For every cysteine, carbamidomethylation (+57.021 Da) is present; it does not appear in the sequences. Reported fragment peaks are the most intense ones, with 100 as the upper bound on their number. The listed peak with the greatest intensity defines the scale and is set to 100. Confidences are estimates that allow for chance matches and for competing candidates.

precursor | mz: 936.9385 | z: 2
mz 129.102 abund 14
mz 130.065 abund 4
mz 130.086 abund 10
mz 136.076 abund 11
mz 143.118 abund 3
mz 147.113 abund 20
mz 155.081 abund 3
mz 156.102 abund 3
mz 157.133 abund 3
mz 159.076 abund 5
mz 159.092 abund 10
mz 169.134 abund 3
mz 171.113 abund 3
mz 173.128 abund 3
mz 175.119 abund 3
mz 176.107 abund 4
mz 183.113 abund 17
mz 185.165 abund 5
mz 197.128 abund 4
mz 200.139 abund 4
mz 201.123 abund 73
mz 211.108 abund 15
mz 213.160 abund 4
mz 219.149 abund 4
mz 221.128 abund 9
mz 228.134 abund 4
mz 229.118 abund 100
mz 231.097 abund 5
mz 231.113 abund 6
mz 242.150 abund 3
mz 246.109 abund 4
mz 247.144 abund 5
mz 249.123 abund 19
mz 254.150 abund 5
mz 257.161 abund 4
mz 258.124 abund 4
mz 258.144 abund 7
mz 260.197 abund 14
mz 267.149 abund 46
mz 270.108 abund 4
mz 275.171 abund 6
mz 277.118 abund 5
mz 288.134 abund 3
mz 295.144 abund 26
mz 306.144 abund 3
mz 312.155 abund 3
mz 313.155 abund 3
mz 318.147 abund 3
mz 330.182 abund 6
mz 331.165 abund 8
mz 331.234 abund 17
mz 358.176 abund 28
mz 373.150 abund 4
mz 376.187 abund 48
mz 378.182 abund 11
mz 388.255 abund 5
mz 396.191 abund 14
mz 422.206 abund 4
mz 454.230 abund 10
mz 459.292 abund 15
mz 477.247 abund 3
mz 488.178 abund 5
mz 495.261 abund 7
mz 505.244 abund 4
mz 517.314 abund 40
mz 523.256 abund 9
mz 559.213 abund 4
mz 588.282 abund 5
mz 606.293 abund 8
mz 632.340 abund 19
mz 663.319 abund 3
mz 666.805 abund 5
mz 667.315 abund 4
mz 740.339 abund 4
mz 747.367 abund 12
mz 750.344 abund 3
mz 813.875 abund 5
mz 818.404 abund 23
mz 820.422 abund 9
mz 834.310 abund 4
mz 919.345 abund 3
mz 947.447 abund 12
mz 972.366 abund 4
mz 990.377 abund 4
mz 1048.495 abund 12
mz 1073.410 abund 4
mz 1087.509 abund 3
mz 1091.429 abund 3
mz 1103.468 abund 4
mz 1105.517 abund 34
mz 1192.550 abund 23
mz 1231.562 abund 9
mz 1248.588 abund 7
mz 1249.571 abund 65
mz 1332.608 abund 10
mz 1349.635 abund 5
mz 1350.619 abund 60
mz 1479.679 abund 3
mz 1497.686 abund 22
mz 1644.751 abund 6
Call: EVFFTGSGTEADN(deam)WAIK
Match probability: 99%
Elemental formula: C85H121N19O29
Calculated mass: 1871.8578 Da
Error: +2.5 ppm
Intensity explained: 80%
Protein's organism: Acetivibrio thermocellus
Precursor neutral mass: 1871.862 Da
Residues the ladder does not order: E1-V2
Fragment matches:
129.102,y1-H2O+
130.086,y1-NH3+
147.113,y1+
159.076,int(TG)
159.092,imm. W
201.123,a2+
211.108,b2-H2O+
219.149,int(VF-CO)
221.128,int(FT-CO)
229.118,b2+
231.097,int(TE)
231.113,int(FT-H2O)
246.109,int(TGS)
247.144,int(VF)
249.123,int(FT)
258.124,int(WA)
260.197,y2+
267.149,int(FF-CO)
288.134,int(FTG-H2O)
295.144,int(FF)
306.144,int(FTG)
331.234,y3+
358.176,b3-H2O+
373.150,int(N(deam)WA)
376.187,b3+
378.182,int(FFT-H2O)
396.191,int(FFT)
488.178,int(ADN(deam)W)
495.261,a4+
505.244,b4-H2O+
517.314,y4+
523.256,b4+
606.293,b5-H2O+
632.340,y5+
663.319,b6-H2O+
666.805,y13-H2O++
740.339,y14-H2O++
747.367,y6+
750.344,b7-H2O+
813.875,y15-H2O++
818.404,y7+
947.447,y8+
1048.495,y9+
1087.509,y10-H2O+
1105.517,y10+
1192.550,y11+
1231.562,y12-H2O+
1249.571,y12+
1332.608,y13-H2O+
1350.619,y13+
1479.679,y14-H2O+
1497.686,y14+
1644.751,y15+

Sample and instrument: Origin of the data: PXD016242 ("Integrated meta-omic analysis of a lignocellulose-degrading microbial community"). Experimental condition: organism: SEM1b microbial consortium (Ruminiclostridium thermocellum, Coprothermobacter proteolyticus, Methanothermobacter thermautotrophicus and others); material: cells from culture; medium: spruce cellulose medium; time: 23 h. Protease for the digest: trypsin. The instrument was Q Exactive, and the fragmentation method was HCD.